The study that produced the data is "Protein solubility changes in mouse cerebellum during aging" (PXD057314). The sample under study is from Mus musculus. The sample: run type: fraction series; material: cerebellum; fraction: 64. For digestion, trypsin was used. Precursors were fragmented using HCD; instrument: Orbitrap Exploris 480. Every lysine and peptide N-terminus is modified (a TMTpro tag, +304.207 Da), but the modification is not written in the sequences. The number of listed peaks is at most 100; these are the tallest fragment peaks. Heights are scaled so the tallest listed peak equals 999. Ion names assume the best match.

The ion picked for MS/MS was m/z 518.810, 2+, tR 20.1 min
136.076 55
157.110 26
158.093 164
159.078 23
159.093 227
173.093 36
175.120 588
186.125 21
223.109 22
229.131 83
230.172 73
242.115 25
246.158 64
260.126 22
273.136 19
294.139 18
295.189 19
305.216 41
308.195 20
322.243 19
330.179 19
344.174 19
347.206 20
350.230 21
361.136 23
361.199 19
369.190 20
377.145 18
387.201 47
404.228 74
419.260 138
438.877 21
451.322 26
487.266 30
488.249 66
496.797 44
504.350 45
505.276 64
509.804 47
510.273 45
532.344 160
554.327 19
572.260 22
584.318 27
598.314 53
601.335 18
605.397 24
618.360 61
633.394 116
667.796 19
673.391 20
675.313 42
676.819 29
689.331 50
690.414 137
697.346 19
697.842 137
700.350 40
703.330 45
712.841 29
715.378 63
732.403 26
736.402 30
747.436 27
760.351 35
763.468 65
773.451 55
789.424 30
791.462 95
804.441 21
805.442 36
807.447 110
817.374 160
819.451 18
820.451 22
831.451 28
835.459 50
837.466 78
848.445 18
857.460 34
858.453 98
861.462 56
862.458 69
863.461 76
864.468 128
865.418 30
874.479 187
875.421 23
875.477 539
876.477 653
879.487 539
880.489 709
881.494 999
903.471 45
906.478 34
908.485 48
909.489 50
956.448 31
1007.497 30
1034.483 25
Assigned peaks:
175.120: y1
246.158: y2
347.206: y3
404.228: y4
505.276: y5
618.360: y6
419.260: b1
532.344: b2
633.394: b3
690.414: b4
791.462: b5
157.110: y1-H2O
158.093: y1-NH3
229.131: y2-NH3
330.179: y3-NH3
387.201: y4-NH3
487.266: y5-H2O
488.249: y5-NH3
601.335: y6-NH3
673.391: b4-NH3
773.451: b5-H2O
504.350: a2
605.397: a3
763.468: a5
509.804: precursor-H2O^2+
242.115: int(TGT-H2O)
260.126: int(TGT)
305.216: cleaved tag
Putative IDs: {"NLTGTAR": 0.99}
PTMs: only the fixed ones
Chemical formula: C37[13C]7H78N12[15N]2O14
Calculated mass: 1035.5997 Da
Share of listed intensity explained: 26%
Bond coverage: 6 of 6
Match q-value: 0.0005
Residues whose order the peaks leave open: none